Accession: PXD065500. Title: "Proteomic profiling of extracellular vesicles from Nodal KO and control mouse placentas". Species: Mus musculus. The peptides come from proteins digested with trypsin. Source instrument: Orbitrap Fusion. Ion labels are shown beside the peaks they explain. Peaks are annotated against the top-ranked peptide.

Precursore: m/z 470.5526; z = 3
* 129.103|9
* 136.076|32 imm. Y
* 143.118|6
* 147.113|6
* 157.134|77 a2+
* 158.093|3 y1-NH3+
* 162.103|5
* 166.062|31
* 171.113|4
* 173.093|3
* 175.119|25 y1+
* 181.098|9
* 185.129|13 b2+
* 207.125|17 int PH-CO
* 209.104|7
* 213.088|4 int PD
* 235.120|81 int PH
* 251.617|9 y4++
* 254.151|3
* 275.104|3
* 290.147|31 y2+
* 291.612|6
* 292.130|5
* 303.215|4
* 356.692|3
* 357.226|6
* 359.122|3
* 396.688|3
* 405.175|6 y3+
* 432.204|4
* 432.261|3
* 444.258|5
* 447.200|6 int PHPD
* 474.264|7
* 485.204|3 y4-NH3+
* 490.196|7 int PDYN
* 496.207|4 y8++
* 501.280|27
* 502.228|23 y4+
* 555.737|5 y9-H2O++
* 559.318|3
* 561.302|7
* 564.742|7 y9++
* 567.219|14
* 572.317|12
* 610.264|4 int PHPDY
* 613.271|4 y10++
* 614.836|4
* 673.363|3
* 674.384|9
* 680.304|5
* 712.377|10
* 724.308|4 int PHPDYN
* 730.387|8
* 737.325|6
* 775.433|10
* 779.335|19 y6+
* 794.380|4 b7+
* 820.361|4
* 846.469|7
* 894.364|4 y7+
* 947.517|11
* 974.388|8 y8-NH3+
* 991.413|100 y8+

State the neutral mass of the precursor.
1408.636 Da [(m/z − 1.00728) × 3].

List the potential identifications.
1. AIPHPDYNPDDR (almost certain, 99%)

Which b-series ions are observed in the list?
b2 and b7.